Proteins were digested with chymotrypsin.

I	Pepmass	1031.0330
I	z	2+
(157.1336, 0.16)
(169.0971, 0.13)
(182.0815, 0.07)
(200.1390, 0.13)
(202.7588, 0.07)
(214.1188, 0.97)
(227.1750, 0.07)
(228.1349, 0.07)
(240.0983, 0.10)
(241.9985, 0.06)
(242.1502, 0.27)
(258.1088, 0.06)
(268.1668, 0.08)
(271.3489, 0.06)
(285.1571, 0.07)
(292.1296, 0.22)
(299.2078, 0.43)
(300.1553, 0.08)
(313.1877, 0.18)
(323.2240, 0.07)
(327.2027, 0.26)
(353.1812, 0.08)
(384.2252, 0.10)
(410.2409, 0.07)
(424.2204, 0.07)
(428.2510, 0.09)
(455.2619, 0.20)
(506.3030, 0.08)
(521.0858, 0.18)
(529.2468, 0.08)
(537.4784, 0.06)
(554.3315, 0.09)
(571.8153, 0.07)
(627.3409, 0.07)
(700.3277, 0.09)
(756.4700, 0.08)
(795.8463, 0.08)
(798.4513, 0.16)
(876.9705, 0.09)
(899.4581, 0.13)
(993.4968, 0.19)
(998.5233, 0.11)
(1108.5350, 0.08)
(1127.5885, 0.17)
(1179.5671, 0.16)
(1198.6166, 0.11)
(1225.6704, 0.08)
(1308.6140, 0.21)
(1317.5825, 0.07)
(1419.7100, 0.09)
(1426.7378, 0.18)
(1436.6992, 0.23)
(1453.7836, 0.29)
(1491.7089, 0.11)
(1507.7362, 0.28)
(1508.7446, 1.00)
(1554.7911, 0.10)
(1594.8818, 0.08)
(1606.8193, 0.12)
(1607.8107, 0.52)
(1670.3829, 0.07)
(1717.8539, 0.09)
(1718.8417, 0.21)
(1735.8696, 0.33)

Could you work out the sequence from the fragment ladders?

Precursor m/z 1031.0330, charge 2+, neutral mass 2060.051 Da.

In the y series, reading runs from the C-terminus and begins at water plus a proton (19.018):
y1 182.0815: +163.0637 = Y
y(n) 993.4968: +811.4153 = a stretch of undetermined residues
y(n) 1108.5350: +115.0382 = D
y(n) 1179.5671: +71.0321 = A
y(n) 1308.6140: +129.0469 = E
y(n) 1436.6992: +128.0852 = K
y(n) 1507.7362: +71.0370 = A
y(n) 1606.8193: +99.0831 = V
Last y ion to MH+: 454.24 = a stretch of undetermined residues

Start at 1.007 (a proton) and follow the b series from the N-terminus:
b(n) 214.1188: +213.1115 = perhaps G + R, or N + V (order unknown)
b(n) 327.2027: +113.0839 = L/I
b(n) 455.2619: +128.0592 = Q
b(n) 554.3315: +99.0696 = V

Putting the steps together: [gap 213.1115]LQVAKEAD[gap 811.4153]Y. This is not a full sequence. I and L are not distinguished.

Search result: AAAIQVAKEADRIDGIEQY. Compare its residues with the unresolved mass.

The gap of 213.1115 is AAA, calculated 213.111.
The gap of 811.4153 is RIDGIEQ, calculated 811.419.
The peptide's calculated mass is 2060.054 Da.

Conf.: 0.99
Annotated peaks: y1+ +Y (182.0815) | y8+ (993.4968) | y9+ +D (1108.5350) | y10+ +A (1179.5671) | y11+ +E (1308.6140) | y12+ +K (1436.6992) | y13+ +A (1507.7362) | y14+ +V (1606.8193) | b3+ +AAA (214.1188) | b4+ +I (327.2027) | b5+ +Q (455.2619) | b6+ +V (554.3315) | y2-H2O+ (292.1296) | y15-NH3+ (1717.8539) | a4+ (299.2078) | int GIE (300.1553) | int AIQ (313.1877) | int AAIQ (384.2252) | int VAKE (428.2510)